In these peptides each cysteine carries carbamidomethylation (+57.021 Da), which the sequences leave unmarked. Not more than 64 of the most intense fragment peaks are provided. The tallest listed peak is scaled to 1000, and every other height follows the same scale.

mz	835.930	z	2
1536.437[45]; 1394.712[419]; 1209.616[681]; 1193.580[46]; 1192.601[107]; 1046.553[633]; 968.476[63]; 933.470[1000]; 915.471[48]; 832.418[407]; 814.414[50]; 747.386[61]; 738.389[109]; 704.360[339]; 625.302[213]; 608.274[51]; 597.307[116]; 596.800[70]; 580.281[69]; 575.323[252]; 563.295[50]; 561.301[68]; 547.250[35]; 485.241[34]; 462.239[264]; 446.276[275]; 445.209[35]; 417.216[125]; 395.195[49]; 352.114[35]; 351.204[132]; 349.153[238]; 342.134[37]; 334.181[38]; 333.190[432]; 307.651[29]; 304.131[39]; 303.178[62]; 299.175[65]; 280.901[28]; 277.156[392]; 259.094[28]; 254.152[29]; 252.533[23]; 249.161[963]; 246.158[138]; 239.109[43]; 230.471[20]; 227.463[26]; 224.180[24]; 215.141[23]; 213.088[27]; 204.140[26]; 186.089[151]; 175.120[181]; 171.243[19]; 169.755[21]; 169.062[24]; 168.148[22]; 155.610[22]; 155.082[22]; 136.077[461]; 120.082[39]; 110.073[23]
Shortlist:
- YIGQYLTQEELSAR 99%
Theoretical neutral mass: 1669.8312 Da
Matched intensity: 85%
Bond coverage: 12 of 13
From protein: Coiled-coil domain-containing protein 97 (CCDC97, Q96F63)
Location: 188-201
Observed mass: 1669.845 Da
Residues the ladder does not order: Y1-I2
Annotated peaks:
  175.120 y(1)
  246.158 y(2)
  333.190 y(3)
  446.276 y(4)
  575.323 y(5)
  704.360 y(6)
  832.418 y(7)
  933.470 y(8)
  1046.553 y(9)
  1209.616 y(10)
  1394.712 y(12)
  277.156 b(2)
  334.181 b(3)
  462.239 b(4)
  625.302 b(5)
  738.389 b(6)
  814.414 y(7)-H2O
  915.471 y(8)-H2O
  1192.601 y(10)-NH3
  596.800 y(10)-NH3++
  445.209 b(4)-NH3
  608.274 b(5)-NH3
  249.161 a(2)
  597.307 a(5)
  186.089 int GQ
  215.141 int LT
  259.094 int EE
  299.175 int IGQ
  349.153 int GQY
  136.077 immonium Y

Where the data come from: The biological source of the sample is Homo sapiens. These are HCD spectra.